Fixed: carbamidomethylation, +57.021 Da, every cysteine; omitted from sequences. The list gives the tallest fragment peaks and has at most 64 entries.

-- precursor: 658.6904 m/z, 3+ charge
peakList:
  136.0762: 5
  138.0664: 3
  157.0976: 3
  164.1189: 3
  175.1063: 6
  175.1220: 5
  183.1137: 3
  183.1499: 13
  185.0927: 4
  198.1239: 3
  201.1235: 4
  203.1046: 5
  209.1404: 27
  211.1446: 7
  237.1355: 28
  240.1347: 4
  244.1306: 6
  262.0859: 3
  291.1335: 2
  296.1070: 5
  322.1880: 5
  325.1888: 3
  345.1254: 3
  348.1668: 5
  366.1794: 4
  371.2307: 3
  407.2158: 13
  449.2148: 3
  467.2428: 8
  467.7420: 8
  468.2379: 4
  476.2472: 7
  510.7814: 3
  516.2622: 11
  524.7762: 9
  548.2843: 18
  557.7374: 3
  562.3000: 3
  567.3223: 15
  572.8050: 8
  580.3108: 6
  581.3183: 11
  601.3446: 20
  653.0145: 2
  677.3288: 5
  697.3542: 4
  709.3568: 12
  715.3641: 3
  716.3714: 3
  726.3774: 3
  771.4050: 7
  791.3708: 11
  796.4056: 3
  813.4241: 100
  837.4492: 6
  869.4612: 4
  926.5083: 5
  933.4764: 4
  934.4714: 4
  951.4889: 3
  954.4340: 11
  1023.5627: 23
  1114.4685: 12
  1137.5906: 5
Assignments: 175.1220: y1 +R; 601.3446: y5; 716.3714: y6 +D; 813.4241: y7 +P; 407.2158: y7²⁺; 926.5083: y8 +L; 1023.5627: y9 +P; 869.4612: y15²⁺; 237.1355: b2 +HV; 366.1794: b3 +E; 580.3108: b5 +TL; 709.3568: b6 +E; 837.4492: b7 +K; 951.4889: b8 +N; 476.2472: b8²⁺; 524.7762: b9²⁺ +P; 581.3183: b10²⁺ +L; 348.1668: b3-H2O; 449.2148: b4-H2O; 562.3000: b5-H2O; 933.4764: b8-H2O; 934.4714: b8-NH3; 467.2428: b8-H2O²⁺; 516.2622: b9-NH3²⁺; 572.8050: b10-NH3²⁺; 209.1404: a2; 653.0145: precursor-NH3³⁺; 183.1499: int. PL-CO; 211.1446: int. PL; 325.1888: int. NPL; 371.2307: int. LEK; 467.7420: b8-H2O²⁺+i
Assignment: HVETLEKNPLPDAQNIR
Estimated probability: 0.99
Mods: none
Molecular formula: C85H140N26O28
Theoretical neutral mass: 1973.0330 Da
Matched intensity: 68%
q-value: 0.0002
From protein: Thypedin (NEMVEDRAFT_v1g238389, A7RHW3)
Taxon: Nematostella vectensis
Observed mass: 1973.049 Da

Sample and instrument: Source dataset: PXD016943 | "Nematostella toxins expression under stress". Source species: Nematostella vectensis. Three female polyps per tube frozen in liquid nitrogen, lysed in 8 M urea/400 mM ammonium bicarbonate, centrifuged, BCA assay; 10 µg protein analysed by LC-MS/MS on Q Exactive Plus, label-free quantification, technical triplicates. Sample details: material: whole polyps (3 females pooled); strain: North Carolina population; treatment: control (20 °C, normal conditions). The proteins underwent trypsin digestion. Peptide fragmentation: HCD.